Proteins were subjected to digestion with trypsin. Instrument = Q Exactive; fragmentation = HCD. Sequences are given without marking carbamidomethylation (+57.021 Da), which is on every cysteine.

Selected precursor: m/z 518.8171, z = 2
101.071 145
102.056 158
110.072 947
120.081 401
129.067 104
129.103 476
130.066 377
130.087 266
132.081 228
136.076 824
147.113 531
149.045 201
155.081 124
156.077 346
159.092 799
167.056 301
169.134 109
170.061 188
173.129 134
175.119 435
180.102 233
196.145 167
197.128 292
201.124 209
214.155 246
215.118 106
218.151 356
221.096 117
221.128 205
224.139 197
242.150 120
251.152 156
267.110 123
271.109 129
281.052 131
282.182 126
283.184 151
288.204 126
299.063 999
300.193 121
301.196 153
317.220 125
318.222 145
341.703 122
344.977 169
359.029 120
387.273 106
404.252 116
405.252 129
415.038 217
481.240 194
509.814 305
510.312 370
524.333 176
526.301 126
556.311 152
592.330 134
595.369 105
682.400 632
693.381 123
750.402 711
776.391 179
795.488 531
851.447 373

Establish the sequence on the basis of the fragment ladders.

The precursor appears at m/z 518.8171 with charge 2+; its neutral mass is 1035.620 Da.

y series from the C-terminal end, starting value H2O + H+ (19.018):
y1 175.119: +156.101 = R
y2 288.204: +113.085 = L/I
y3 387.273: +99.069 = V
y4 524.333: +137.060 = H
y5 595.369: +71.036 = A
y6 682.400: +87.031 = S
y7 795.488: +113.088 = L/I
The whole peptide (MH+) lies 241.14 above the last y ion, matching possibly L/I + Q (order not shown)

These singly charged ions give only part of the sequence: [gap 241.14]LSAHVLR. I and L are not distinguished.

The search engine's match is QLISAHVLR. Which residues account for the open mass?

Gap 241.14 -> QL (241.143)
Total: 1035.619 Da calculated, 1035.620 Da from the precursor.

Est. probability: 99%
What each peak is: a1 = 101.071; imm(H) = 110.072; y1 = 175.119; a2 = 214.155; b2-H2O = 224.139; b2 = 242.150; y2 = 288.204; y6²⁺ = 341.703; y3 = 387.273; precursor-H2O²⁺ = 509.814; precursor-H2O²⁺+i = 510.312; y4 = 524.333; y5 = 595.369; y6 = 682.400; y7 = 795.488